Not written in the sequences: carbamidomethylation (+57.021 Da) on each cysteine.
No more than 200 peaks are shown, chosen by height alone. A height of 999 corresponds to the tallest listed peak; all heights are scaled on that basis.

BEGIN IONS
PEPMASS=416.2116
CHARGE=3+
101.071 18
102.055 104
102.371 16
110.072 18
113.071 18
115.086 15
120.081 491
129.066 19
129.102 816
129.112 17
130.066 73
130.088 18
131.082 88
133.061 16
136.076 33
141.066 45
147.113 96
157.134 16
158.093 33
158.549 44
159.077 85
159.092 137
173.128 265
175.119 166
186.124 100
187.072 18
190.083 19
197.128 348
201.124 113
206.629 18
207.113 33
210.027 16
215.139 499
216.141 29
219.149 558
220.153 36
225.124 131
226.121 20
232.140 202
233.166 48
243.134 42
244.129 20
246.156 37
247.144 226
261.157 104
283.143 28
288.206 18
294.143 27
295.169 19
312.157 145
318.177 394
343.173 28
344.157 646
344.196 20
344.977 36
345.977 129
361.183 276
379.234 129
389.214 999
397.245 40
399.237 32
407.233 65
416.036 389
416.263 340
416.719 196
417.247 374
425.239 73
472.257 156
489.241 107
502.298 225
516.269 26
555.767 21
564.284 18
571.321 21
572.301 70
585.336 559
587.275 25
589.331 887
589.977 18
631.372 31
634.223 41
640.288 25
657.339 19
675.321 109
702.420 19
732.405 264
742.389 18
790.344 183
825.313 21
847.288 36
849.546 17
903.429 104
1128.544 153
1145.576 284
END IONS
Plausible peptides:
1. TGGKIDWQEGR (confidence 99%)
Modified residues: none
Monoisotopic mass: 1245.6102 Da
Bond coverage: 10 of 10
Observed mass: 1245.613 Da
Residues whose order the peaks leave open: none
Peak assignments: y3-NH3 at 344.157, y10 at 1145.576, y3 at 361.183, y2 at 232.140, y6 at 790.344, y1 at 175.119, y10-NH3 at 1128.544, W immonium at 159.092, y5 at 675.321, y4 at 489.241, y7 at 903.429, E immonium at 102.055, a2 at 131.082, b2 at 159.077, b6 at 572.301, b2-H2O at 141.066, y1-NH3 at 158.093, y3-H2O at 343.173, y8++ at 516.269, b4 at 344.196, y10-H2O++ at 564.284, Q immonium at 101.071

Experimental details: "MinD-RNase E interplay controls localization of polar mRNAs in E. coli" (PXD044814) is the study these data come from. The analysed material came from Escherichia coli. The protein sample was treated with trypsin for digestion. The instrument used was Q Exactive Plus. These are deconvoluted peaks, so an ion of higher charge, the precursor included, can appear at its 1+ m/z.